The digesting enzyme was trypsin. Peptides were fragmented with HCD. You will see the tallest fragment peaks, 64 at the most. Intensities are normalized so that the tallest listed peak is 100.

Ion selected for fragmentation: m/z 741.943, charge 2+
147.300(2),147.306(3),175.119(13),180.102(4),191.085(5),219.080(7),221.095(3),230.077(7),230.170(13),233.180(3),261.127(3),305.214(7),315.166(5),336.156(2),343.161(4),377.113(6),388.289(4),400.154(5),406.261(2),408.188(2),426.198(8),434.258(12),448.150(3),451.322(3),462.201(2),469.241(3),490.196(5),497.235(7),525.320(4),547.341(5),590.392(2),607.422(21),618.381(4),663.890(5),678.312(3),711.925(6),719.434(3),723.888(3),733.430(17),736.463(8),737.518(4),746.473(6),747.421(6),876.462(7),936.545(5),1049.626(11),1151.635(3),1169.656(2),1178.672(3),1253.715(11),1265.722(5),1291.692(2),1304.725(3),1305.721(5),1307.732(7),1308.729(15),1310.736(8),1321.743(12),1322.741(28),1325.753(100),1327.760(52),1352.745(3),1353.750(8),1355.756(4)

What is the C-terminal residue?
That is arginine (R).

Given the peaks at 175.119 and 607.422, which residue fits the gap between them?
The residue mass of lysine (K) with a TMTpro tag is 432.302, which matches the gap of 432.303.

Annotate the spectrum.
175.119: y1
305.214: intact tag
406.261: a1
434.258: b1
525.320: y6^2
547.341: b2
607.422: y2
618.381: b3
719.434: y3-NH3
733.430: precursor-NH3^2
736.463: y3
747.421: b4
876.462: b5
936.545: y5
1049.626: y6

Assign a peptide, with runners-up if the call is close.
[TMTpro]-ELAEEK[TMTpro]R
P(correct): 0.95
Alternatives: -

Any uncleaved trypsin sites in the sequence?
1, namely after K6.